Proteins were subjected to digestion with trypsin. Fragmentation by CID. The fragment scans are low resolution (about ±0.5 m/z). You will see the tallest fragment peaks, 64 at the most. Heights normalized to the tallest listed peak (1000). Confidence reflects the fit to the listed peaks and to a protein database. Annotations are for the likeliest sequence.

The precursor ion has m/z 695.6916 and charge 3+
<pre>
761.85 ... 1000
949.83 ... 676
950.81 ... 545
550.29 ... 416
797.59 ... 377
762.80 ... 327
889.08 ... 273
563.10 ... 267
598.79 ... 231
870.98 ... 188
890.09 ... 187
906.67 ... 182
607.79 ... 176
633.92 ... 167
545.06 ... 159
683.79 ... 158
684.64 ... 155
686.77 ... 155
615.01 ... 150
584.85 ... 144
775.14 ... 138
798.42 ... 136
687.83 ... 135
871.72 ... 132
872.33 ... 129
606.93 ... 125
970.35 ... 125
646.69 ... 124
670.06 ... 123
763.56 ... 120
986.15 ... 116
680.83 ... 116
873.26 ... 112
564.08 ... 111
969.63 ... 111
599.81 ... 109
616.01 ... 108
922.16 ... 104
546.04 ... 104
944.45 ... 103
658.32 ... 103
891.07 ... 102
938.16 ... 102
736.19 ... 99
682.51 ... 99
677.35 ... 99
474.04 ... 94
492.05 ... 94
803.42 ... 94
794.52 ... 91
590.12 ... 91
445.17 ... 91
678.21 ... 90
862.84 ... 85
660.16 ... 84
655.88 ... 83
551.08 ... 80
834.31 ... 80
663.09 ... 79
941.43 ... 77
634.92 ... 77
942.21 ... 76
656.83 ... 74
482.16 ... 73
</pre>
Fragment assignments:
m/z 474.04: b5-H2O
m/z 492.05: b5
m/z 545.06: b6-H2O
m/z 550.29: y9(2+)
m/z 563.10: b6
m/z 564.08: b6 M+1
m/z 655.88: b13(2+)
m/z 660.16: b7
m/z 761.85: y13(2+)
m/z 775.14: y6
m/z 797.59: y14(2+)
m/z 870.98: y15(2+)
m/z 872.33: b9
m/z 949.83: y17(2+)
Sequences that fit:
- SVSAFAPIVNPINC[Carbamidomethyl]PWGQK: near certain, 99%
Modified residues: carbamidomethylation on C14
Elemental formula: C95H145N25O26S
Calculated mass: 2084.0513 Da
Mass error: +0.8 ppm
Cleavages seen: 8 of 18
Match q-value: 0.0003
Precursor neutral mass: 2084.053 Da
Order taken from the database: S1-V2, S3-A4, I8-V9, P11-N13, C14-K19